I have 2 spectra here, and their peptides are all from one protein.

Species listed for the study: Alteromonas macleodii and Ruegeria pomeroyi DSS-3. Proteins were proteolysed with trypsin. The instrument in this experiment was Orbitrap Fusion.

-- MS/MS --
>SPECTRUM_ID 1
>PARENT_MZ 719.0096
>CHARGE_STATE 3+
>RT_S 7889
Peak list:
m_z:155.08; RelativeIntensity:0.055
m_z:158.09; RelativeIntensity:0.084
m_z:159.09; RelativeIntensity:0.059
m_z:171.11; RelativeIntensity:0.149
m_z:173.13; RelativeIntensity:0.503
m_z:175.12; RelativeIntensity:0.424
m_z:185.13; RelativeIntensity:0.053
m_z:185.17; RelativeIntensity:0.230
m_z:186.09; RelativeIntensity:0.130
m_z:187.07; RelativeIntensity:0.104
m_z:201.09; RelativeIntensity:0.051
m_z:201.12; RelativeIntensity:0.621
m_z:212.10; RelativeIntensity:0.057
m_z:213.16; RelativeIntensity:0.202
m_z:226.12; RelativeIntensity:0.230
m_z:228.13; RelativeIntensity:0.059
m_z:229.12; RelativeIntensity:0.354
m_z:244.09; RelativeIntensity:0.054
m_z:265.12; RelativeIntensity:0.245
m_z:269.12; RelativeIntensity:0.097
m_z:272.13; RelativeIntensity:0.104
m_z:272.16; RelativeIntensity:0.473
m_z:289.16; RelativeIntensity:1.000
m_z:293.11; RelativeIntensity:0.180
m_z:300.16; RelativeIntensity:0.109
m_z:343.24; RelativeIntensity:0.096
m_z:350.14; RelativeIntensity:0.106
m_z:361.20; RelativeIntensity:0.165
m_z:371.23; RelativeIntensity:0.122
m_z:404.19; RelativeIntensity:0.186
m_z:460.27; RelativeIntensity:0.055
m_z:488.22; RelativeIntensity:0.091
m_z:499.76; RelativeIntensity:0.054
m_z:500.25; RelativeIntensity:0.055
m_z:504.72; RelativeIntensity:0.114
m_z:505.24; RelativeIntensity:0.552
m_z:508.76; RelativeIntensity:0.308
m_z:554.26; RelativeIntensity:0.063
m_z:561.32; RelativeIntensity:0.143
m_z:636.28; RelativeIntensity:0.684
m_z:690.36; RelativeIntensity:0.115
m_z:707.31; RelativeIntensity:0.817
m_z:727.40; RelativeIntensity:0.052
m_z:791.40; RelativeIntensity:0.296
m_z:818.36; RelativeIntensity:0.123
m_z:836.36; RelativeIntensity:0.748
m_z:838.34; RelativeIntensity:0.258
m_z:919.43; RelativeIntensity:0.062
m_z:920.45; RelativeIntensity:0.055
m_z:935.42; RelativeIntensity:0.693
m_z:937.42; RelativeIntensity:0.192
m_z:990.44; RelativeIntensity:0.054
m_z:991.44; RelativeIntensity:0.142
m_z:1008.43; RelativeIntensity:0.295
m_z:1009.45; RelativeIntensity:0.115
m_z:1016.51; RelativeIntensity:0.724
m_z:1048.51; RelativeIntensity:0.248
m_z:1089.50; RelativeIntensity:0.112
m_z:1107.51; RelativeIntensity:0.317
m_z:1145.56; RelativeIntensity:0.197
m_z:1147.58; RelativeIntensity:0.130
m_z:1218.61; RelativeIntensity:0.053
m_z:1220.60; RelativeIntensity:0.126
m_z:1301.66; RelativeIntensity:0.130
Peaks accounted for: 175.12 = y1 | 289.16 = y2 | 404.19 = y3 | 505.24 = y4 | 636.28 = y5 | 707.31 = y6 | 836.36 = y7 | 935.42 = y8 | 1048.51 = y9 | 1147.58 = y10 | 1218.61 = y11 | 293.11 = b2 | 350.14 = b3 | 838.34 = b8 | 937.42 = b9 | 1107.51 = b11 | 1220.60 = b12 | 158.09 = y1-NH3 | 272.13 = y2-NH3 | 818.36 = y7-H2O | 990.44 = b10-H2O | 1089.50 = b11-H2O | 1301.66 = b13-H2O | 265.12 = a2 | 155.08 = GP internal | 171.11 = VA internal | 185.17 = VI-CO internal | 187.07 = EG internal | 201.09 = EA internal | 212.10 = PN internal | 213.16 = VI internal | 228.13 = GVA internal | 229.12 = VE internal | 269.12 = GPN internal | 300.16 = VEA internal
Likeliest peptide: YEGYGPNGVAVIVEAMTDNR
Est. probability: 99%
Probably mixed in: SLAVLDGAVC[+57.0215]VLDANAGVEPQTETVWR (4+), giving 201.12 = b2 | 272.16 = b3 | 361.20 = y2 | 371.23 = b4 | 460.27 = y3 | 561.32 = y4 | 690.36 = y5 | 727.40 = b8 | 791.40 = y6 | 1016.51 = y8 | 1145.56 = y9

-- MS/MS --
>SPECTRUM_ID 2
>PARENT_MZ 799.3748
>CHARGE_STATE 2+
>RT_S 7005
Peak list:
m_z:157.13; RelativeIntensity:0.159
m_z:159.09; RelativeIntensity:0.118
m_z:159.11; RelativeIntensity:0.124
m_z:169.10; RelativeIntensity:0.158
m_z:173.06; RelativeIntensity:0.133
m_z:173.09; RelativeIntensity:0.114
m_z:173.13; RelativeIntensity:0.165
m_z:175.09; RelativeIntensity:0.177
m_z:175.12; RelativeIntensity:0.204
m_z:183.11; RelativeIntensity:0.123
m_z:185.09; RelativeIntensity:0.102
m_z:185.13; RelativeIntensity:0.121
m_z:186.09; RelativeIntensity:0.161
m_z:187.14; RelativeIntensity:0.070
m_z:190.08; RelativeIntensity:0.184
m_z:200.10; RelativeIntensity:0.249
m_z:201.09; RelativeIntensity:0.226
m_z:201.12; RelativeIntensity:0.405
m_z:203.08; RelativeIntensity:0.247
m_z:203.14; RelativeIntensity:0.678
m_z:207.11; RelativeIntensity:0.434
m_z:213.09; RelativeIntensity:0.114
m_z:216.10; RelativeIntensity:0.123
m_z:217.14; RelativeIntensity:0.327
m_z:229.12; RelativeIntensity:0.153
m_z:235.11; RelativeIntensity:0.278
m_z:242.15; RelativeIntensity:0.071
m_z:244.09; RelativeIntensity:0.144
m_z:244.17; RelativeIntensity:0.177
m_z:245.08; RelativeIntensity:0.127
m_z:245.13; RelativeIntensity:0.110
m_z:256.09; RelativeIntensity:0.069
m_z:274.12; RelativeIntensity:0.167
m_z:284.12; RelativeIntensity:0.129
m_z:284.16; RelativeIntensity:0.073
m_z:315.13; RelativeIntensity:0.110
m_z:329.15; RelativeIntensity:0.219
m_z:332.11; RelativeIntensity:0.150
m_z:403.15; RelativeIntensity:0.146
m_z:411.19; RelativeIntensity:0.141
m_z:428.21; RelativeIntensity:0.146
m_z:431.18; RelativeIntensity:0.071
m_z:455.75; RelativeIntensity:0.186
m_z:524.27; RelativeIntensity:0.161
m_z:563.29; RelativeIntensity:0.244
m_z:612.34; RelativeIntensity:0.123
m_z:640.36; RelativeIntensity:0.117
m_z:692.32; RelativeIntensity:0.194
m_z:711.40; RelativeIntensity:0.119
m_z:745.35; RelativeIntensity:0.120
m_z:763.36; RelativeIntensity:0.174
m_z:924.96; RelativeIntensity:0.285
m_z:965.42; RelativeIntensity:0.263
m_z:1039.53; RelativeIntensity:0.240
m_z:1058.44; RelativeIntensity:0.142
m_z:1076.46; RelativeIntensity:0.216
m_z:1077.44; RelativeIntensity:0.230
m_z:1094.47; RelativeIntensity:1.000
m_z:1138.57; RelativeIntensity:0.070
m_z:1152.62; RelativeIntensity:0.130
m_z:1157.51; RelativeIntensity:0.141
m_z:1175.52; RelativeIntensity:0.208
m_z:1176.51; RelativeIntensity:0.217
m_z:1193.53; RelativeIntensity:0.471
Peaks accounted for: 203.14 = y2 | 201.12 = b2 | 563.29 = b5 | 692.32 = b6 | 763.36 = b7 | 965.42 = b9 | 1094.47 = b10 | 1193.53 = b11 | 185.13 = y2-H2O | 183.11 = b2-H2O | 284.16 = b3-H2O | 745.35 = b7-H2O | 1076.46 = b10-H2O | 1077.44 = b10-NH3 | 1175.52 = b11-H2O | 1176.51 = b11-NH3 | 173.13 = a2 | 274.12 = MAA internal | 332.11 = SDE internal | 403.15 = EASD internal | 431.18 = SDEV internal
Likeliest peptide: VTTNFEASDEVMAAL
Est. probability: 99%

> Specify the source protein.
Probable transcriptional regulatory protein SPO1072 (SPO1072, Q5LUI2, Ruegeria pomeroyi).

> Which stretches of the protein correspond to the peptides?
YEGYGPNGVAVIVEAMTDNR (86-105), VTTNFEASDEVMAAL (232-246).

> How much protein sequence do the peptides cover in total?
14% of the sequence (35 out of 246 residues).